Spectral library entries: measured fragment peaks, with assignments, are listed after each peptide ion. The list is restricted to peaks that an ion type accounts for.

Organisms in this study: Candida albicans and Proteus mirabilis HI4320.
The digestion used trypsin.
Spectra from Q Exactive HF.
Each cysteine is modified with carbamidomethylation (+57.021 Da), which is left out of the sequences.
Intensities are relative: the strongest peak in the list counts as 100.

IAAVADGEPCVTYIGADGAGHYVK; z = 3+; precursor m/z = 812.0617
136.076, 45.7% Imm-Y
143.118, 25.3% internal AV-CO
157.133, 37.6% a(2)
171.113, 16.4% internal AV
185.128, 100.0% b(2)
187.071, 11.8% internal AD
230.095, 15.8% internal PC-CO
242.150, 21.0% internal AAV
244.093, 7.1% internal ADG
256.165, 85.5% b(3)
258.090, 47.1% internal PC
313.186, 10.8% internal AAVA
327.239, 15.3% a(4)
355.235, 8.3% b(4)
357.158, 30.5% internal PCV
458.209, 16.5% internal PCVT
546.306, 8.6% y(4)
621.273, 10.7% internal PCVTY
727.363, 8.3% b(8)
731.387, 30.0% y(7)
846.410, 10.9% y(8)
917.444, 9.4% y(9)
974.469, 51.5% y(10)
1087.552, 20.1% y(11)
1250.621, 12.6% y(12)
1351.668, 14.6% y(13)
How sure: 99%